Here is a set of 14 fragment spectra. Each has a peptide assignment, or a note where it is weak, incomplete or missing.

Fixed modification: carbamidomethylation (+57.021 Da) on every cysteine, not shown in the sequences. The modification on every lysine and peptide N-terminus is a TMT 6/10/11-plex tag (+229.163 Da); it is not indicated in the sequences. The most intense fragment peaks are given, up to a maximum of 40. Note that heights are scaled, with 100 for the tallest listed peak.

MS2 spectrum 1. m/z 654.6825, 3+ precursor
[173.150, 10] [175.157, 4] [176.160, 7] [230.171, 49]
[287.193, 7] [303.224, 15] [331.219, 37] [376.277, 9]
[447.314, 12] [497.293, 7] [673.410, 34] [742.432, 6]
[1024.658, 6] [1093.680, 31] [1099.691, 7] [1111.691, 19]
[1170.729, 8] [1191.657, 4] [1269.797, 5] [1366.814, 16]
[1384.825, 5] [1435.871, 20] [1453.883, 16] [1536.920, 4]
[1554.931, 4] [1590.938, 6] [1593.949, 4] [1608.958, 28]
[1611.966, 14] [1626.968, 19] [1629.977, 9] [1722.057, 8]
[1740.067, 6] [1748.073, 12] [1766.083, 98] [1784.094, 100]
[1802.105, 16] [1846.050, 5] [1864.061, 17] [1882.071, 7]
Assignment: TPS[+79.9663]VAKS[+79.9663]PEAK
Reliability: 95%
From protein: Ena/VASP-like protein (EVL, Q9UI08)
Matched peaks: [(230.171, "whole tag"), (303.224, "a1"), (331.219, "b1"), (376.277, "y1"), (447.314, "y2"), (497.293, "b3-H3PO4"), (673.410, "y4"), (742.432, "y5-H3PO4"), (1024.658, "b6-H3PO4"), (1099.691, "y6-H3PO4"), (1170.729, "y7-H3PO4"), (1191.657, "b7-H3PO4"), (1269.797, "y8-H3PO4")]

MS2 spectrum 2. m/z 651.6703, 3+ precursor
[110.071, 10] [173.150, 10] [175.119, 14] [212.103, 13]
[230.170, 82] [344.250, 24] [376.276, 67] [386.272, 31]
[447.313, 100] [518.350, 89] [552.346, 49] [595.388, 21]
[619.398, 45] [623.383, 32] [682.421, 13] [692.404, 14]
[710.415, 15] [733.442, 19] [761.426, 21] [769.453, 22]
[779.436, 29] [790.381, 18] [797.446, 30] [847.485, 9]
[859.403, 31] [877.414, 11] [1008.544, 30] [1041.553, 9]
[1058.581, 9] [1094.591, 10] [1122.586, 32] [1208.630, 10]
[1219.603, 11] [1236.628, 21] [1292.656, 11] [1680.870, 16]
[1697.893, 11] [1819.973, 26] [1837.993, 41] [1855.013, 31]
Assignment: RPS[+79.9663]ASSPNNNTAAK
Reliability: 85%
Close rivals: RPSASS[+79.9663]PNNNTAAK (5%)
The fragments leave the site open.
From protein: Lysine-specific demethylase PHF2 (PHF2, O75151)
Matched peaks, assuming the first: [(212.103, "int(PN)"), (230.170, "whole tag"), (376.276, "y1"), (386.272, "b1"), (447.313, "y2"), (518.350, "y3"), (552.346, "b3-H3PO4"), (619.398, "y4"), (623.383, "b4-H3PO4"), (710.415, "b5-H3PO4"), (733.442, "y5"), (790.381, "b5-H2O"), (797.446, "b6-H3PO4"), (847.485, "y6"), (877.414, "b6-H2O"), (1008.544, "b8-H3PO4"), (1041.553, "y8-NH3"), (1058.581, "y8"), (1122.586, "b9-H3PO4"), (1236.628, "b10-H3PO4")]

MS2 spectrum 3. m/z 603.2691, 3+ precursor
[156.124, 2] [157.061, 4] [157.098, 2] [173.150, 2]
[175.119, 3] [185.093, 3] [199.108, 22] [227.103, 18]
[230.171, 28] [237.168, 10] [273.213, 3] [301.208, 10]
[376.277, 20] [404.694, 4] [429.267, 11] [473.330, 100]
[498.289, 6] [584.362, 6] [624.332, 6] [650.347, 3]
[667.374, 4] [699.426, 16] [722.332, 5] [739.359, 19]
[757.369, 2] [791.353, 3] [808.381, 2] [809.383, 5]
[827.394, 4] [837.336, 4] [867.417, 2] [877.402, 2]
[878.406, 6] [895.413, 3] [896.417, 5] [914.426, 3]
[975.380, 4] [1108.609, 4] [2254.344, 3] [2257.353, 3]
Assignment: AQS[+79.9663]GSDSS[+79.9663]PEPK
Reliability: 70%
Close rivals: AQSGS[+79.9663]DSS[+79.9663]PEPK (10%); AQS[+79.9663]GSDS[+79.9663]SPEPK (10%)
The fragments leave the site open.
From protein: Serine/arginine repetitive matrix protein 2 (SRRM2, Q9UQ35)
Matched peaks, assuming the first: [(199.108, "int(PE-CO)"), (227.103, "int(PE)"), (230.171, "whole tag"), (237.168, "y2^2+"), (273.213, "a1"), (301.208, "b1"), (376.277, "y1"), (429.267, "b2"), (473.330, "y2"), (498.289, "b3-H3PO4"), (584.362, "y3-H2O"), (699.426, "y4"), (757.369, "b6-H3PO4"), (837.336, "b6-H2O")]

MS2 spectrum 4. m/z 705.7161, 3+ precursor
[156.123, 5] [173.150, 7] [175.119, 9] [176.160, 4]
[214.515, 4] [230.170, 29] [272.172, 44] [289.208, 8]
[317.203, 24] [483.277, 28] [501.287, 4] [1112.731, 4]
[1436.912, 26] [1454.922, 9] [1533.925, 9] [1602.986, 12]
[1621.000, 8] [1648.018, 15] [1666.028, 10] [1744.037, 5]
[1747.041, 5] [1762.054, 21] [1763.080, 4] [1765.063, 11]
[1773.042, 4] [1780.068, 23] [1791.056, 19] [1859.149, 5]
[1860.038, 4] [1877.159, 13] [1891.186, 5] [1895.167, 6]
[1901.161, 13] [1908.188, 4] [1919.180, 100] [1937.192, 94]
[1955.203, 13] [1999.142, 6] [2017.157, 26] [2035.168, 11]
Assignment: SPS[+79.9663]PVQGKKS[+79.9663]PR
Reliability: 85%
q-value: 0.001 | From protein: E3 ubiquitin-protein ligase ZFP91 (ZFP91, Q96JP5)
Matched peaks: [(175.119, "y1"), (230.170, "whole tag"), (272.172, "y2"), (289.208, "a1"), (317.203, "b1"), (483.277, "b3-H3PO4"), (1112.731, "y6-H3PO4"), (1436.912, "y9-H3PO4")]

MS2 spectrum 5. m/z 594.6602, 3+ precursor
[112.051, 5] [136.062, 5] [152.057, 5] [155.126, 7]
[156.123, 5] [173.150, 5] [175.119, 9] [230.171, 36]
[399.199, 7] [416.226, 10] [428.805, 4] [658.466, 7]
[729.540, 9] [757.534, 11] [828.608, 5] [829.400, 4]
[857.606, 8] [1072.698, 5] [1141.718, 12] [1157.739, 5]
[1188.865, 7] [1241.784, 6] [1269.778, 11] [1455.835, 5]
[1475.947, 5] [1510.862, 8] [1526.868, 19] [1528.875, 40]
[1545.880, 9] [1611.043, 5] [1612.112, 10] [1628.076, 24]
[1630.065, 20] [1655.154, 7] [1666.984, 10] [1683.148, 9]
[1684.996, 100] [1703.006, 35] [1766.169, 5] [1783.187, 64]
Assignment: AKVVSQS[+79.9663]QPGSR
Reliability: 55%
Close rivals: AKVVS[+79.9663]QSQPGSR (30%)
The fragments leave the site open.
From protein: Isoform 4 of CLIP-associating protein 1 (CLASP1, Q7Z460-4)
Matched peaks, assuming the first: [(175.119, "y1"), (230.171, "whole tag"), (399.199, "y4-NH3"), (416.226, "y4"), (428.805, "b4^2+"), (658.466, "b2"), (729.540, "a3"), (757.534, "b3")]

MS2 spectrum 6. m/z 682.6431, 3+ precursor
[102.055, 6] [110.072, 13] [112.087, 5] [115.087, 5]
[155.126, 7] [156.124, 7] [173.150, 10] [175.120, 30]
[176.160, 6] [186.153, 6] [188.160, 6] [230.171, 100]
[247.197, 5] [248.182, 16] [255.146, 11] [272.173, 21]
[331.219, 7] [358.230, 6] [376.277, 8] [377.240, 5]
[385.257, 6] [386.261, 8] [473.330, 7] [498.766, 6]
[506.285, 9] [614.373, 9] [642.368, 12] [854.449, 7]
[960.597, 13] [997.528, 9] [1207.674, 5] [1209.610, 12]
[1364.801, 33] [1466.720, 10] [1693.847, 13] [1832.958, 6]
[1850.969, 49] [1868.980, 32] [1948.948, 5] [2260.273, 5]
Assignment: TIS[+79.9663]EPDEQRS[+79.9663]ELPR
Reliability: 85%
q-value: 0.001 | From protein: Tight junction protein ZO-3 (TJP3, O95049)
Matched peaks: [(102.055, "immonium E"), (112.087, "immonium R-NH3"), (175.120, "y1"), (230.171, "whole tag"), (255.146, "y2-NH3"), (272.173, "y2"), (331.219, "b1"), (385.257, "y3"), (498.766, "y8-H3PO4^2+"), (642.368, "b4-H3PO4"), (854.449, "b6-H3PO4")]

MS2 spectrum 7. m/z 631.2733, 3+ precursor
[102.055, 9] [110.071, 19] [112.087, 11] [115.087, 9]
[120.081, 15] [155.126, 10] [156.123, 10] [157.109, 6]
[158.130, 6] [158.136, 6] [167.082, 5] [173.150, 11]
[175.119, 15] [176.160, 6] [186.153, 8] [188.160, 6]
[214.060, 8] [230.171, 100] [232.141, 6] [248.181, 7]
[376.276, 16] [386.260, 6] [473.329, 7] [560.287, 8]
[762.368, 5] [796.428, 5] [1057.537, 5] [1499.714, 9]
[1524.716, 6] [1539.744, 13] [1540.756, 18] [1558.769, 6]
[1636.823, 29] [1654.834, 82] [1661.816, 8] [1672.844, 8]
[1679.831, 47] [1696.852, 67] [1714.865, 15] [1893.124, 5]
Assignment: S[+79.9663]SFFS[+79.9663]DRGSGSRGR
Reliability: 10%
Close rivals: S[+79.9663]SFFSDRGSGS[+79.9663]RGR (10%); S[+79.9663]SFFSDRGS[+79.9663]GSRGR (10%); SS[+79.9663]FFSDRGSGS[+79.9663]RGR (5%)
The fragments leave the site open.
Matched peaks, assuming the first: [(112.087, "immonium R-NH3"), (120.081, "immonium F"), (157.109, "y1-H2O"), (175.119, "y1"), (230.171, "whole tag"), (232.141, "y2")]

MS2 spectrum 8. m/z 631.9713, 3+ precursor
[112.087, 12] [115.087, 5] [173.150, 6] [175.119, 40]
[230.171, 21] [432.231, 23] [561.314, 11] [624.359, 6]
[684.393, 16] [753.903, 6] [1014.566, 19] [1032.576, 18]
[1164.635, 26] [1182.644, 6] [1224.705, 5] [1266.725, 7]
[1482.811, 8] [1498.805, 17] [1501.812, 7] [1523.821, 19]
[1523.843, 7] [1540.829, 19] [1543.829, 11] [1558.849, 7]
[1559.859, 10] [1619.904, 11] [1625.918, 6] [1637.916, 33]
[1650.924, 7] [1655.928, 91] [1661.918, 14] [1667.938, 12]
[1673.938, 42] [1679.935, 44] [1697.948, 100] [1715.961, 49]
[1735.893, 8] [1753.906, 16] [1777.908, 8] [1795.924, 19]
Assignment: SDSKS[+79.9663]S[+79.9663]PQAGRR
Reliability: 40%
Close rivals: SDS[+79.9663]KSS[+79.9663]PQAGRR (35%); SDS[+79.9663]KS[+79.9663]SPQAGRR (10%)
The fragments leave the site open.
From protein: F-actin-uncapping protein LRRC16A (CARMIL1, Q5VZK9)
Matched peaks, assuming the first: [(112.087, "immonium R-NH3"), (175.119, "y1"), (230.171, "whole tag"), (432.231, "b2"), (684.393, "y6")]

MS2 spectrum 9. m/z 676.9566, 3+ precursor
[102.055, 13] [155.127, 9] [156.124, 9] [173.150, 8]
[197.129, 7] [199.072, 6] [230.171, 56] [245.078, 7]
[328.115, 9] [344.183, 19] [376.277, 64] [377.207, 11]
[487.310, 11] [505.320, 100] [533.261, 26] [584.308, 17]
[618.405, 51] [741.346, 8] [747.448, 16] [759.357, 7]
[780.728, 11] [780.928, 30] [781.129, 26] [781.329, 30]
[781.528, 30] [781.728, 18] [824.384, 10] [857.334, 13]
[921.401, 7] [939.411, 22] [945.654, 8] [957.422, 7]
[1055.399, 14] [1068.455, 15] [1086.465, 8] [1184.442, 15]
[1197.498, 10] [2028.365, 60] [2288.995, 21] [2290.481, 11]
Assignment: M[+15.9949]SS[+79.9663]PET[+79.9663]DEEIEK
Reliability: 80%
Close rivals: M[+15.9949]S[+79.9663]SPET[+79.9663]DEEIEK (15%)
The fragments leave the site open.
From protein: BRCA1-A complex subunit Abraxas 1 (ABRAXAS1, Q6UWZ7)
Matched peaks, assuming the first: [(102.055, "immonium E"), (230.171, "whole tag"), (245.078, "int(DE)"), (376.277, "y1"), (377.207, "b1"), (487.310, "y2-H2O"), (505.320, "y2"), (533.261, "b3-H3PO4"), (618.405, "y3"), (747.448, "y4"), (759.357, "b5-H3PO4"), (857.334, "b5"), (1055.399, "b7-H3PO4"), (1184.442, "b8-H3PO4")]

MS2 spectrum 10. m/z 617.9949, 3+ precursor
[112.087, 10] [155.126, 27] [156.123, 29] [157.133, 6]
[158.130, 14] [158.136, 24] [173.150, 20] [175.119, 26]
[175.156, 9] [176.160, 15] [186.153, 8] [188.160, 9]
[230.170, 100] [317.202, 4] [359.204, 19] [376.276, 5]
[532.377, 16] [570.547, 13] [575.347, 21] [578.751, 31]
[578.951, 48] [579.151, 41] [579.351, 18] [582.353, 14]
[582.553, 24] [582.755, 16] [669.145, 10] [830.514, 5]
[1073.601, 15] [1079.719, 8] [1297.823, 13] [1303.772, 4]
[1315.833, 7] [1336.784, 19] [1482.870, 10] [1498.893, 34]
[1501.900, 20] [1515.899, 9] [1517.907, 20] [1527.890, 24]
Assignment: SKQS[+79.9663]KS[+79.9663]PSR
Reliability: 70%
Close rivals: SKQSKS[+79.9663]PS[+79.9663]R (10%)
The fragments leave the site open.
Matched peaks, assuming the first: [(112.087, "immonium R-NH3"), (175.119, "y1"), (230.170, "whole tag"), (317.202, "b1"), (359.204, "y3")]

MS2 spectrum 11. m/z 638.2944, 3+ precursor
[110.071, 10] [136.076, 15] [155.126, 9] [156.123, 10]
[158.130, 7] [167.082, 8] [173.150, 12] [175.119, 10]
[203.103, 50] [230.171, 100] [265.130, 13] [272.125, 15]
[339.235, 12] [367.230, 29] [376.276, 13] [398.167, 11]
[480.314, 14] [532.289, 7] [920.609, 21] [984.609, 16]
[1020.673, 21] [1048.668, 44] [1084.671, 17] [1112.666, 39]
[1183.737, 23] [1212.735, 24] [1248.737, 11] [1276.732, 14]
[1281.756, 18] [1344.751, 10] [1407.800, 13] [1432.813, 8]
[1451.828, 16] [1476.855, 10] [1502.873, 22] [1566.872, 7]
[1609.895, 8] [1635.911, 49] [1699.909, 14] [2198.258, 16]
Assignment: HLM[+15.9949]KQYS[+79.9663]TS[+79.9663]PS
Reliability: 60%
Close rivals: HLM[+15.9949]KQYST[+79.9663]S[+79.9663]PS (30%); HLM[+15.9949]KQY[+79.9663]STS[+79.9663]PS (5%)
The fragments leave the site open.
Matched peaks, assuming the first: [(110.071, "immonium H"), (136.076, "immonium Y"), (203.103, "y2"), (230.171, "whole tag"), (272.125, "y3-H3PO4"), (339.235, "a1"), (367.230, "b1"), (480.314, "b2"), (920.609, "b4-CH4SO"), (984.609, "b4"), (1048.668, "b5-CH4SO"), (1084.671, "a5"), (1112.666, "b5"), (1344.751, "b7-H3PO4")]

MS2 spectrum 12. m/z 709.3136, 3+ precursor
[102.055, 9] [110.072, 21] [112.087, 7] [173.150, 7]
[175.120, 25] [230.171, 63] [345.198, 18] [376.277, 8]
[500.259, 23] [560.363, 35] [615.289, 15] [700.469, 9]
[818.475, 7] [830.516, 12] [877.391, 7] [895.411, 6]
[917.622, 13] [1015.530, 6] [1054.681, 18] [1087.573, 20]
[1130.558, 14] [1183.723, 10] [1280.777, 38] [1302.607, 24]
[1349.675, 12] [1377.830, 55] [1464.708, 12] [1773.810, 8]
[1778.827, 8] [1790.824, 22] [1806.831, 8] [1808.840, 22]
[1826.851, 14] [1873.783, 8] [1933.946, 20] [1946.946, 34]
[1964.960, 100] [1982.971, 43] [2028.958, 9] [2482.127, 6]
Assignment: DNS[+79.9663]SFDKDDNQM[+15.9949]R
Reliability: 45%
Close rivals: DNSS[+79.9663]FDKDDNQM[+15.9949]R (45%)
The fragments leave the site open.
From protein: R3H domain-containing protein 1 (R3HDM1, Q15032)
Matched peaks, assuming the first: [(112.087, "immonium R-NH3"), (175.120, "y1"), (230.171, "whole tag"), (345.198, "b1"), (500.259, "y4-CH4SO"), (615.289, "b4-H3PO4"), (877.391, "b6-H3PO4"), (1087.573, "y7-CH4SO"), (1349.675, "b8-H3PO4"), (1464.708, "b9-H3PO4")]

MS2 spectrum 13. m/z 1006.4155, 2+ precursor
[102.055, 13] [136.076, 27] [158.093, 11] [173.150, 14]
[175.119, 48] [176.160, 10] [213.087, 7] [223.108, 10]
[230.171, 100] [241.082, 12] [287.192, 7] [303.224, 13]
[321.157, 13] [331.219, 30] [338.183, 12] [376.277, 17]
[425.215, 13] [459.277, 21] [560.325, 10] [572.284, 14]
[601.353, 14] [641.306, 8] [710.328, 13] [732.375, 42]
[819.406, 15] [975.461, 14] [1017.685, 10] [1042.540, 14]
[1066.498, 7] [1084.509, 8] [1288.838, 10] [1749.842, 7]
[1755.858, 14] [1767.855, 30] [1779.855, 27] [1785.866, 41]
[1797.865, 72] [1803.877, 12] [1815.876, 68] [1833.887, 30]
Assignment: TQTGDSSS[+79.9663]ISS[+79.9663]FSYR
Reliability: 30%
Close rivals: TQTGDSS[+79.9663]SISS[+79.9663]FSYR (20%); TQTGDSSSIS[+79.9663]S[+79.9663]FSYR (20%); TQTGDSSS[+79.9663]IS[+79.9663]SFSYR (15%)
The fragments leave the site open.
From protein: GRIP1-associated protein 1 (GRIPAP1, Q4V328)
Matched peaks, assuming the first: [(136.076, "immonium Y"), (158.093, "y1-NH3"), (175.119, "y1"), (230.171, "whole tag"), (303.224, "a1"), (321.157, "y2-NH3"), (331.219, "b1"), (338.183, "y2"), (425.215, "y3"), (459.277, "b2"), (560.325, "b3"), (572.284, "y4"), (641.306, "y5-H3PO4"), (732.375, "b5"), (819.406, "b6"), (975.461, "b8-H3PO4")]

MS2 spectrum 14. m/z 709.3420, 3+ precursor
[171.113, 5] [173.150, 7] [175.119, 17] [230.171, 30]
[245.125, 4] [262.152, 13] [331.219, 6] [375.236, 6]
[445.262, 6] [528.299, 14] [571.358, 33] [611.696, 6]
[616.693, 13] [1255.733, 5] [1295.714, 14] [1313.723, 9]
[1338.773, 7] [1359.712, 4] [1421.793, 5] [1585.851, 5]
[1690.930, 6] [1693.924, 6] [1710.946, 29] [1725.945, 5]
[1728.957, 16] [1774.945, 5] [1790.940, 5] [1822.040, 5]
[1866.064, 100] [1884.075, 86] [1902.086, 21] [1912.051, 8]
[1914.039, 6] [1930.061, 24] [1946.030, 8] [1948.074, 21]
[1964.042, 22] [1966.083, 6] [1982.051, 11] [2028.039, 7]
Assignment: TNT[+79.9663]M[+15.9949]NGSKS[+79.9663]PVISR
Reliability: 80%
Close rivals: TNT[+79.9663]M[+15.9949]NGS[+79.9663]KSPVISR (15%)
The fragments leave the site open.
From protein: Protein enabled homolog (ENAH, Q8N8S7)
Matched peaks, assuming the first: [(175.119, "y1"), (230.171, "whole tag"), (245.125, "y2-NH3"), (262.152, "y2"), (331.219, "b1"), (375.236, "y3"), (445.262, "b2"), (528.299, "b3-H3PO4"), (571.358, "y5"), (1255.733, "y10-H3PO4")]

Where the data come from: Origin (species): Homo sapiens. The proteins were cleaved with trypsin. Acquired on Q Exactive HF-X. Note that fragments of known charge are reported as if singly charged.